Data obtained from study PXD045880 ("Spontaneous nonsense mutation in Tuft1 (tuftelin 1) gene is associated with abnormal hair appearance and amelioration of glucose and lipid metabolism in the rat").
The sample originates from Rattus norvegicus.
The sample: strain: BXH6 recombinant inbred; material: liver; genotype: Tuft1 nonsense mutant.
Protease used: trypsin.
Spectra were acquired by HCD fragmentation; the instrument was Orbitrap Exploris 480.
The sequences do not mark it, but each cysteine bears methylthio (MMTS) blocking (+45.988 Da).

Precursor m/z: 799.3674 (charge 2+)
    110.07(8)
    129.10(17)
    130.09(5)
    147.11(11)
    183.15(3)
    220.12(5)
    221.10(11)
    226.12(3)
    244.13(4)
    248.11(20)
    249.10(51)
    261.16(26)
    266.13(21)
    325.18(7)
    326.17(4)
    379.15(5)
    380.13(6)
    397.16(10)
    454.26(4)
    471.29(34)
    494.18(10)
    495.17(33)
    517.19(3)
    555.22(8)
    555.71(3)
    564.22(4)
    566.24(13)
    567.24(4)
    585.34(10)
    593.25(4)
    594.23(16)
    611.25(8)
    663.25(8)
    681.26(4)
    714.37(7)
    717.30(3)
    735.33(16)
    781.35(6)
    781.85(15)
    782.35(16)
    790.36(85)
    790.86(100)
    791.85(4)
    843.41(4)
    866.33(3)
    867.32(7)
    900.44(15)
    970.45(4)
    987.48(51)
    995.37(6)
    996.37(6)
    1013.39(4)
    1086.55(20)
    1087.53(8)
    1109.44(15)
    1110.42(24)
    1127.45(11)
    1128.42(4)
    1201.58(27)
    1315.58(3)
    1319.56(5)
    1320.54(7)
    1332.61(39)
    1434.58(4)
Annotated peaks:
m/z 147.11: y1 +K
m/z 261.16: y2 +N
m/z 471.29: y4 +PL
m/z 585.34: y5 +N
m/z 714.37: y6 +E
m/z 843.41: y7 +E
m/z 900.44: y8 +G
m/z 987.48: y9 +S
m/z 1086.55: y10 +V
m/z 1201.58: y11 +D
m/z 1332.61: y12 +M
m/z 735.33: y13++ +H
m/z 266.13: b2 +QH
m/z 397.16: b3 +M
m/z 611.25: b5 +DV
m/z 1013.39: b9
m/z 1127.45: b10 +N
m/z 564.22: b10++
m/z 129.10: y1-H2O
m/z 130.09: y1-NH3
m/z 244.13: y2-NH3
m/z 454.26: y4-NH3
m/z 970.45: y9-NH3
m/z 1315.58: y12-NH3
m/z 248.11: b2-H2O
m/z 249.10: b2-NH3
m/z 379.15: b3-H2O
m/z 380.13: b3-NH3
m/z 494.18: b4-H2O
m/z 495.17: b4-NH3
m/z 593.25: b5-H2O
m/z 594.23: b5-NH3
m/z 681.26: b6-NH3
m/z 866.33: b8-H2O
m/z 867.32: b8-NH3
m/z 996.37: b9-NH3
m/z 1109.44: b10-H2O
m/z 1110.42: b10-NH3
m/z 555.22: b10-H2O++
m/z 555.71: b10-NH3++
m/z 1319.56: b12-H2O
m/z 1320.54: b12-NH3
m/z 1434.58: b13-NH3
m/z 717.30: b13-H2O++
m/z 790.36: p-H2O++
m/z 790.86: p-NH3++
m/z 110.07: imm. H
Proposed peptide: QHMDVSGEENPLNK
Est. probability: 99%
Chemical formula: C65H104N20O25S | Calculated monoisotopic mass: 1596.7202 Da | Explained intensity: 87% | Cleavages seen: 12 of 13 | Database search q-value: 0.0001 | Source protein: Aminopeptidase B (Rnpep, O09175) | Order not fixed by the main ion series: P11-L12